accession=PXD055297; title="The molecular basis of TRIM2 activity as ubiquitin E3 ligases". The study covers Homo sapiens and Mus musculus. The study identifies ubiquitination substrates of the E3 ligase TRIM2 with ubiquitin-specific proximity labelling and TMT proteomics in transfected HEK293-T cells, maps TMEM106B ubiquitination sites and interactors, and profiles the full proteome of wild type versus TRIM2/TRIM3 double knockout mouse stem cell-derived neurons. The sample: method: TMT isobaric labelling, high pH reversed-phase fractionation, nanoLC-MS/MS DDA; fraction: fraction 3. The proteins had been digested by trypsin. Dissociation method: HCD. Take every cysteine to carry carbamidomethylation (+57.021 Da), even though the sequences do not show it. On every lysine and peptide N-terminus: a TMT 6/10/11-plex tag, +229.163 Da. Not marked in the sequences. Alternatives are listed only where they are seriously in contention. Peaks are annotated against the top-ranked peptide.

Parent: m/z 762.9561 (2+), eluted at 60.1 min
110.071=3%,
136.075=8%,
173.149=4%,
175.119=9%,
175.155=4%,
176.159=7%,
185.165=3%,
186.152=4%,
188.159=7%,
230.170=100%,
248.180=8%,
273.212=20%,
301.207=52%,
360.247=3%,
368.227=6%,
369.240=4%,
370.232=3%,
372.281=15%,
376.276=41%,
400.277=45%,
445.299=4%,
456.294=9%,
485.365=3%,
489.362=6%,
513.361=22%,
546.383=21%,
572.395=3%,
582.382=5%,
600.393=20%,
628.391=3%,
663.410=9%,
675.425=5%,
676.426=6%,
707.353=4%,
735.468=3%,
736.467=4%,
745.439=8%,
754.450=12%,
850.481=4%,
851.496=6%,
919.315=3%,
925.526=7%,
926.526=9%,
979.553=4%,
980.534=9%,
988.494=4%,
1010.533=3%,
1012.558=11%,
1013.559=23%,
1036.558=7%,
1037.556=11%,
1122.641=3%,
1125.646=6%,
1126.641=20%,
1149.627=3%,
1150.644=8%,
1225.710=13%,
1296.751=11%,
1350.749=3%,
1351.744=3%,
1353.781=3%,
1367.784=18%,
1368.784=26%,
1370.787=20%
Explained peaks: {"y1": 376.276, "y2": 489.362, "y3": 546.383, "y4": 675.425, "y6": 925.526, "y7": 1012.558, "y8": 1125.646, "b1": 301.207, "b2": 400.277, "b3": 513.361, "b4": 600.393, "b6": 850.481, "b8": 1036.558, "b9": 1149.627, "b4-H2O": 582.382, "b5-H2O": 745.439, "a1": 273.212, "a2": 372.281, "a3": 485.365, "a4": 572.395, "p-NH3++": 754.450, "imm. Y": 136.075, "tag ion": 230.170}
What it could be: {"AVLSYSEGLK": "99%"}
PTMs: only the fixed ones
Calculated monoisotopic mass: 1523.8965 Da
Precursor mass error: +0.8 ppm
Explained intensity: 58%
Source protein: Tetratricopeptide repeat protein 4 (Ttc4, Q8R3H9)
Protein positions: 98-107
Protein's organism: Mus musculus
Observed mass: 1523.898 Da
Residues the ladder does not order: Y5-S6